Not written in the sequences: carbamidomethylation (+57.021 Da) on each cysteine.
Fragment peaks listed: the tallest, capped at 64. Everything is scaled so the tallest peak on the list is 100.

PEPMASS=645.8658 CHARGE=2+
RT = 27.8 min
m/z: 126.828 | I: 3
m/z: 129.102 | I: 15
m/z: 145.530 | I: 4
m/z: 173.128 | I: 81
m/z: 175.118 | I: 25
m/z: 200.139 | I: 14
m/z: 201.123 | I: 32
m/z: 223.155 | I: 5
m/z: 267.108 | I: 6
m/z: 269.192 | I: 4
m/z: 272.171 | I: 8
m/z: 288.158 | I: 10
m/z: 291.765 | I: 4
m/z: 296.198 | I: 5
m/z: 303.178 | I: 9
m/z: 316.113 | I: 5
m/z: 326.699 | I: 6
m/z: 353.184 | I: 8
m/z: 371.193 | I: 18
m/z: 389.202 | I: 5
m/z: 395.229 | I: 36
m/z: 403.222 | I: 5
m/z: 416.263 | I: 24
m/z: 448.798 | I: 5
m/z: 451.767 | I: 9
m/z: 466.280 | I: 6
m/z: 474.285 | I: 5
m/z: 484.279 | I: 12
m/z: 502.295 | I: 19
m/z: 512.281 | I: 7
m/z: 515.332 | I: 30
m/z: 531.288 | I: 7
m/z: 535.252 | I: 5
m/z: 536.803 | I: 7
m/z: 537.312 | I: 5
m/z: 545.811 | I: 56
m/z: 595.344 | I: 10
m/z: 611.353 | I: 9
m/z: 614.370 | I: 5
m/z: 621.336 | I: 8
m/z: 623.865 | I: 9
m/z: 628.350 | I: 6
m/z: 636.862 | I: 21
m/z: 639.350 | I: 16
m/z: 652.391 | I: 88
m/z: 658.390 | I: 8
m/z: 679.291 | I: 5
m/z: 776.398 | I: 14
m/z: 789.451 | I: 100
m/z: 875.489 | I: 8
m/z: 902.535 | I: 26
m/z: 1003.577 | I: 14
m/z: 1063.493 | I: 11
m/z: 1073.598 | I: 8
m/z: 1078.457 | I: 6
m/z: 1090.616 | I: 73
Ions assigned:
m/z 789.451: y6
m/z 652.391: y5
m/z 173.128: a2
m/z 1090.616: y9
m/z 545.811: y9(2+)
m/z 395.229: y6(2+)
m/z 201.123: b2
m/z 515.332: y4
m/z 902.535: y7
m/z 175.118: y1
m/z 416.263: y3
m/z 636.862: p-H2O(2+)
m/z 502.295: b5
m/z 371.193: b4-H2O
m/z 639.350: b6
m/z 776.398: b7
m/z 1003.577: y8
m/z 484.279: b5-H2O
m/z 595.344: y10(2+)
m/z 288.158: b3
m/z 611.353: a6
m/z 303.178: y2
m/z 451.767: y7(2+)
m/z 875.489: b8
m/z 621.336: b6-H2O
m/z 1073.598: y9-NH3
m/z 536.803: y9-H2O(2+)
m/z 326.699: y5(2+)
m/z 389.202: b4
Proposed peptide: TVSTLHHVLQR
How sure: very strong
Modifications: none
Calculated mass: 1289.7204 Da
Precursor error: -2.6 ppm
Matched intensity: 81%
Backbone bonds with an ion: 10 of 10
Source protein: Pyridoxal kinase (PDXK, O00764)
Residues: 259-269
Neutral mass: 1289.717 Da
Order not fixed by the main ion series: none

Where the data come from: Sample: Homo sapiens. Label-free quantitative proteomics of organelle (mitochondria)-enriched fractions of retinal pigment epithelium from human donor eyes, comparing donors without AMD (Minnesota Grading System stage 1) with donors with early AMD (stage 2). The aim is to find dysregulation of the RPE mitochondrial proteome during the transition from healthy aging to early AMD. Cleavage enzyme: trypsin. Recorded on Orbitrap Fusion Lumos.